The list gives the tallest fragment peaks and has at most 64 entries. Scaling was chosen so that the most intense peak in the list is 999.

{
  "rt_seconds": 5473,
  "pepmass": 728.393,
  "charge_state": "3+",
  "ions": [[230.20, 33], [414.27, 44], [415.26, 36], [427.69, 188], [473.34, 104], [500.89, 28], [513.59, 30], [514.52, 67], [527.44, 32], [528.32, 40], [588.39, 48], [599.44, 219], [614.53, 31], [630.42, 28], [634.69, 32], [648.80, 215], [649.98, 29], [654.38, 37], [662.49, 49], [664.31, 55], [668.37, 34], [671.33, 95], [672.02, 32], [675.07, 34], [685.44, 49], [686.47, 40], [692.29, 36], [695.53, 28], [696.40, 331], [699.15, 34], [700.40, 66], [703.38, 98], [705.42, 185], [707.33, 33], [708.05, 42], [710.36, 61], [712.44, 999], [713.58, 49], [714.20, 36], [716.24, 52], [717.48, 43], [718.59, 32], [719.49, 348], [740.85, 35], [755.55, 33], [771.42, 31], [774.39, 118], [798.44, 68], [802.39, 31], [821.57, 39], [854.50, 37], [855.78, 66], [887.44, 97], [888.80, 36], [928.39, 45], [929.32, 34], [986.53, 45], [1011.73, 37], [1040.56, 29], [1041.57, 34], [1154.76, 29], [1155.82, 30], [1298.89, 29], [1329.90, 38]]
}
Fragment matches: y5 at 473.34 | y6 at 588.39 | y7 at 703.38 | y8 at 774.39 | y9 at 887.44 | y10 at 986.53 | y15(2+) at 771.42 | b6 at 854.50 | b6(2+) at 427.69 | b9(2+) at 599.44 | b10(2+) at 648.80 | b11(2+) at 705.42 | b13(2+) at 798.44 | y7-H2O at 685.44 | b11-H2O(2+) at 696.40
Ranking:
* [TMT6plex]-RGAQPDTLEVLADDGAAVR (very high, 99%)
Modifications: a TMT 6/10/11-plex tag on the N-terminus
Formula: C89[13C]4H156N27[15N]O32
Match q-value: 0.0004
Source protein: Methionine synthase (PAPYR_5128, A0ABQ8UIL1)
Taxon: Paratrimastix pyriformis
Observed mass: 2182.157 Da

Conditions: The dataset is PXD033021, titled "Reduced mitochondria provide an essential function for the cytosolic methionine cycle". The sample was prepared from Paratrimastix pyriformis. Conditions of this sample: material: cells; tmt channels: differential centrifugation subcellular fractions (LOPIT). The digestion used trypsin. The measurements used Orbitrap Fusion as the mass spectrometer and CID for fragmentation. MS2 resolution: low (0.5 m/z tolerance).